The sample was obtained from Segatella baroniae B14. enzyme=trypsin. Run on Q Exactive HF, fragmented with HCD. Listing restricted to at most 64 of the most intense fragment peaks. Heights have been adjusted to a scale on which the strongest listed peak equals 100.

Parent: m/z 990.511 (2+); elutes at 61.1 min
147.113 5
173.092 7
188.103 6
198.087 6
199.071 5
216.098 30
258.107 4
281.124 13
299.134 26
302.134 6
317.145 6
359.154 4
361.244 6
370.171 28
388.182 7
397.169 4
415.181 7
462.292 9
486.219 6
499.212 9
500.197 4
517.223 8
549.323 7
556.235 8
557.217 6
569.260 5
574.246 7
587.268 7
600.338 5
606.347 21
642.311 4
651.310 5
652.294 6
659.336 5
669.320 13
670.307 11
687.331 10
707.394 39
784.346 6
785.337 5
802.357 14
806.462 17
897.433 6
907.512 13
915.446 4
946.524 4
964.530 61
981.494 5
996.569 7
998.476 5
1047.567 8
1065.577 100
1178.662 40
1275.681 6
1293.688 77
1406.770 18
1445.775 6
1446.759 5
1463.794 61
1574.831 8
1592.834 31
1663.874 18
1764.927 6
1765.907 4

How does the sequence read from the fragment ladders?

Precursor m/z 990.511 at 2+ works out to 1979.007 Da neutral mass.

y ions: C-terminus first, starting mass water plus a proton (19.018):
y1 147.113: +128.095 = K
y3 361.244: +214.131 = a gap consistent with L/I + T
y4 462.292: +101.048 = T
y5 549.323: +87.031 = S
y6 606.347: +57.024 = G
y7 707.394: +101.047 = T
y8 806.462: +99.068 = V
y9 907.512: +101.050 = T
y10 964.530: +57.018 = G
y11 1065.577: +101.047 = T
y12 1178.662: +113.085 = L/I
y13 1293.688: +115.026 = D
y14 1406.770: +113.082 = L/I
y15 1463.794: +57.024 = G
y16 1592.834: +129.040 = E
y17 1663.874: +71.040 = A
y18 1764.927: +101.053 = T
Remainder from the last y ion to MH+: 215.09 = a gap consistent with N + T, or Q + S

b series, N-terminal end first, starting from the mass of a proton (1.007):
b2 216.098: +215.091 = a gap consistent with N + T, or Q + S
b3 317.145: +101.047 = T
b4 388.182: +71.037 = A
b5 517.223: +129.041 = E
b6 574.246: +57.023 = G
b7 687.331: +113.085 = L/I
b8 802.357: +115.026 = D
b9 915.446: +113.089 = L/I

From these steps alone: (215.091 Da)TAEGLDLTGTVTGST(214.131 Da)K. L = Leu or Ile.

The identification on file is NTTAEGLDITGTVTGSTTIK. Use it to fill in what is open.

Gap 215.091 -> NT (215.091)
Gap 214.131 -> TI (214.132)
The peptide's calculated mass is 1979.006 Da.

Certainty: almost certain
Annotated peaks:
y1	147.113
y3	361.244
y4	462.292
y5	549.323
y6	606.347
y7	707.394
y8	806.462
y9	907.512
y10	964.530
y11	1065.577
y12	1178.662
y13	1293.688
y14	1406.770
y15	1463.794
y16	1592.834
y17	1663.874
y18	1764.927
b2	216.098
b3	317.145
b4	388.182
b5	517.223
b6	574.246
b7	687.331
b8	802.357
b9	915.446
y10-H2O	946.524
y11-H2O	1047.567
y13-H2O	1275.681
y15-H2O	1445.775
y15-NH3	1446.759
y16-H2O	1574.831
b2-H2O	198.087
b2-NH3	199.071
b3-H2O	299.134
b4-H2O	370.171
b5-H2O	499.212
b5-NH3	500.197
b6-H2O	556.235
b6-NH3	557.217
b7-H2O	669.320
b7-NH3	670.307
b8-H2O	784.346
b8-NH3	785.337
b9-H2O	897.433
b10-H2O	998.476
a2	188.103
a7	659.336
TA internal	173.092
AEG internal	258.107
TAE internal	302.134
TAEG internal	359.154
EGLD internal	415.181